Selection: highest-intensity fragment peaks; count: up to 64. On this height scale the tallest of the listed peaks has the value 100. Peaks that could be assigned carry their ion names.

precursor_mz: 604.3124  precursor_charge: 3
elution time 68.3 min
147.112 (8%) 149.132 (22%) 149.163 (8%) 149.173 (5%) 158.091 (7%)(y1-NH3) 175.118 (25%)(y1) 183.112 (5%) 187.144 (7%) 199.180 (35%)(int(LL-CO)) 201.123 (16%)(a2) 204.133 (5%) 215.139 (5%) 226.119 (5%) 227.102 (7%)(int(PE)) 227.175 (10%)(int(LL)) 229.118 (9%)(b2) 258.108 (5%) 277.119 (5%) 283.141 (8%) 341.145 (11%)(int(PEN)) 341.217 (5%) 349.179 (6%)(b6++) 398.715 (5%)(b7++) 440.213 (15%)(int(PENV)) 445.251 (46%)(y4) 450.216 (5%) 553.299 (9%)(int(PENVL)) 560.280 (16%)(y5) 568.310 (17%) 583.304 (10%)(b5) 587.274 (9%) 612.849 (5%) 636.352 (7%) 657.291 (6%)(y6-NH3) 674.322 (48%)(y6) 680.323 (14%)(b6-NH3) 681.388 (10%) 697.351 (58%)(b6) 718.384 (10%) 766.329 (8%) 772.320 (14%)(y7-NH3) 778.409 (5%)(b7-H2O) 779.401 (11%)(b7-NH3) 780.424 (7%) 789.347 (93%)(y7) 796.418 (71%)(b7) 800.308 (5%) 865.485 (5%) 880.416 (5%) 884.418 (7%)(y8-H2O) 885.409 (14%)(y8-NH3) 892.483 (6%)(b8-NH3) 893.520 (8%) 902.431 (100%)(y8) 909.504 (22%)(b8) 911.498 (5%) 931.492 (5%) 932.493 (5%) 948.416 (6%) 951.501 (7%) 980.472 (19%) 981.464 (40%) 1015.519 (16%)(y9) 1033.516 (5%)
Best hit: DLKPENVLLDNDGNVR (confidence 99%)
PTMs: none
Formula: C76H127N23O28
Precursor error: -3.7 ppm
Explained intensity: 71%
Bond coverage: 10 of 15
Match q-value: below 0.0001
Residues the ladder does not order: D1-L2, K3-E5, G13-V15

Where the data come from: The sample derives from Homo sapiens. Experimental condition: material: retinal pigment epithelium, organelle-enriched fraction; clinical group: early AMD (Minnesota Grading System stage 2). The protease here was trypsin. What were the spectra measured on? Orbitrap Fusion Lumos.